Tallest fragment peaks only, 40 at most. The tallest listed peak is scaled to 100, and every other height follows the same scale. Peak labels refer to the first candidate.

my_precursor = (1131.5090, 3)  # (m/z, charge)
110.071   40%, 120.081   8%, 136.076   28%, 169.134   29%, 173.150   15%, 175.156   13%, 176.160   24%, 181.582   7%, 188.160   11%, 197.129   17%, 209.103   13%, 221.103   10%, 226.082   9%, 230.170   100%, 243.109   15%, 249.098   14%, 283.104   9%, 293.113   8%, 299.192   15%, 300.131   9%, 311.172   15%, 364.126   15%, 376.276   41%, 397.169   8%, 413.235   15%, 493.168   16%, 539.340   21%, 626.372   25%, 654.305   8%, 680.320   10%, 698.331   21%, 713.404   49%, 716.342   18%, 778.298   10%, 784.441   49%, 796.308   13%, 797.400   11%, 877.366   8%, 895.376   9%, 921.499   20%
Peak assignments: 230.17 -> intact tag, 784.44 -> y5, 713.40 -> y4, 376.28 -> y1, 110.07 -> immonium H, 169.13 -> int PV-CO, 136.08 -> immonium Y, 626.37 -> y3, 539.34 -> y2, 921.50 -> y6, 197.13 -> int PV, 413.24 -> b2-H3PO4, 311.17 -> int PVN, 243.11 -> int NQ, 209.10 -> int HA, 796.31 -> b5-H3PO4, 300.13 -> int NQG, 895.38 -> b6-H3PO4, 397.17 -> b1, 120.08 -> immonium F, 293.11 -> int YE
Possible peptides:
  [TMT6plex]-S[Phospho]NTS[Phospho]DVLSSEPVNQGFYEQHASSYK[TMT6plex] (prob. 0.35)
  [TMT6plex]-S[Phospho]NTSDVLSSEPVNQGFY[Phospho]EQHASSYK[TMT6plex] (prob. 0.15)
  [TMT6plex]-S[Phospho]NT[Phospho]SDVLSSEPVNQGFYEQHASSYK[TMT6plex] (prob. 0.15)
  [TMT6plex]-S[Phospho]NTSDVLS[Phospho]SEPVNQGFYEQHASSYK[TMT6plex] (prob. 0.15)
  none of these (prob. 0.20)
Same sequence; the site is what is uncertain.
Observed mass: 3391.505 Da

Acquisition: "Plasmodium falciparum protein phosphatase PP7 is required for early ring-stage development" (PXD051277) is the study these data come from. Organism of origin: Plasmodium falciparum 3D7. Saponin-lysed schizont pellets, urea lysis, LysC/trypsin digestion, TMT10plex labelling and pooling, SMOAC (TiO2 then Fe-NTA) phosphopeptide enrichment, basic reversed-phase fractionation; Orbitrap Eclipse with HCD MS2 or SPS-MS3 acquisition. Experimental condition: strain: 3D7 DiCre PP7-HA:loxP; material: schizonts (saponin-lysed parasite pellet); medium: RPMI 1640 with Albumax II in human erythrocytes; extract: SMOAC phosphopeptide enrichment, basic reversed-phase fractionation; tmt channels: vehicle (DMSO) vs rapamycin-induced PP7 disruption, 5 each; fraction: fraction 4. Digestion: trypsin. Spectra were acquired by HCD fragmentation; the instrument was Orbitrap Eclipse.